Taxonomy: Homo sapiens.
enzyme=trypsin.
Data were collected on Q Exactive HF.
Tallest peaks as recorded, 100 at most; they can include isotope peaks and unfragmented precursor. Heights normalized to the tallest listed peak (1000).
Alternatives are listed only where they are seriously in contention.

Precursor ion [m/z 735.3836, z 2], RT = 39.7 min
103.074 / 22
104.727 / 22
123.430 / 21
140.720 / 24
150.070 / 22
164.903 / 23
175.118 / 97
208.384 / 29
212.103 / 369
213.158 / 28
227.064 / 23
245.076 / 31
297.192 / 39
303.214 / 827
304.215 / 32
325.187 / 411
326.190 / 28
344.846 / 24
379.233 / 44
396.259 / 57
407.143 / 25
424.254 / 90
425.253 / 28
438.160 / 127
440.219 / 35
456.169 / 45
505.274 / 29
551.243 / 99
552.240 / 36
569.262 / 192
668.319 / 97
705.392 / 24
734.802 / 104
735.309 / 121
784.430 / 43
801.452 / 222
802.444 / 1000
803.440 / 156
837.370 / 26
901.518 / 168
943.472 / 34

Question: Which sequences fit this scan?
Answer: EDPNLVPSISN[Deamidated]KR (0.99)

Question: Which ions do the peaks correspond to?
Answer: 802.444: y7, 303.214: y2, 325.187: PNL internal, 212.103: PN internal, 569.262: b5, 901.518: y8, 803.440: y7+i, 438.160: b4-18, 551.243: b5-18, 668.319: b6, 175.118: y1, 424.254: PNLV internal, 456.169: b4, 784.430: y7-18, 552.240: b5-17, 304.215: y2+i, 245.076: b2, 505.274: y4, 213.158: LV internal, 425.253: PNLV internal+i, 326.190: PNL internal+i, 705.392: y6, 227.064: b2-18

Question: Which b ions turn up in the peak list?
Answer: b2, b4, b5 and b6.